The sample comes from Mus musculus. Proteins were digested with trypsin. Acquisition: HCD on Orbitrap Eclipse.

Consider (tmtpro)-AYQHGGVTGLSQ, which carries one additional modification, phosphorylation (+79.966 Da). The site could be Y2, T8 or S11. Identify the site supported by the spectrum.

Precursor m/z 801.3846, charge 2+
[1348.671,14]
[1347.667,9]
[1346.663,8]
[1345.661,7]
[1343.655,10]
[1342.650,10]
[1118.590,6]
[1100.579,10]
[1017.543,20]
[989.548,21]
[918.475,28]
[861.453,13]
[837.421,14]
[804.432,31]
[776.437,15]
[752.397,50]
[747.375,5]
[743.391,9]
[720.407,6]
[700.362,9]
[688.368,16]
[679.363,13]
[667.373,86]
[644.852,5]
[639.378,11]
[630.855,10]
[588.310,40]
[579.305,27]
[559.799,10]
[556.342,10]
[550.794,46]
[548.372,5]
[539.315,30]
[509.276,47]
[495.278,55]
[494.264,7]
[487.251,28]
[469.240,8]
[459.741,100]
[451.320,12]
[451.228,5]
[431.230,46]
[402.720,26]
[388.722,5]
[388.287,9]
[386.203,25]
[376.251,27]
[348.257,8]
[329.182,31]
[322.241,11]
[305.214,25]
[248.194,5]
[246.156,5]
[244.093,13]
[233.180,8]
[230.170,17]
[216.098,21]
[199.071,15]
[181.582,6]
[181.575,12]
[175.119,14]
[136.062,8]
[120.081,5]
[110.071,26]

The site that agrees with b8^2+ at 559.799, b9^2+ at 588.310 and b8 at 1118.590 is S11 and not T8. Agreement with b6^2+ at 459.741, b7^2+ at 509.276 and b3 at 667.373 is found for S11 but not for Y2. The site is S11: (tmtpro)-AYQHGGVTGLS(ph)Q.

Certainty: very strong, 99%
Peak annotations: 459.74 b6^2+; 667.37 b3; 752.40 precursor-H3PO4^2+; 509.28 b7^2+; 550.79 b8-H2O^2+; 588.31 b9^2+; 329.18 y3-H3PO4; 804.43 b4; 539.32 b2; 918.48 b6; 487.25 y5-H3PO4; 376.25 b1; 579.31 b9-H2O^2+; 110.07 imm H; 305.21 cleaved tag; 386.20 y4-H3PO4; 216.10 y2-H3PO4; 989.55 a7; 1017.54 b7; 776.44 a4; 837.42 y9-H3PO4; 679.36 b11-H3PO4^2+; 861.45 b5; 639.38 a3; 1100.58 b8-H2O; 559.80 b8^2+; 700.36 y8-H3PO4; 348.26 a1; 1118.59 b8; 644.85 b10^2+; 451.23 b6-NH3^2+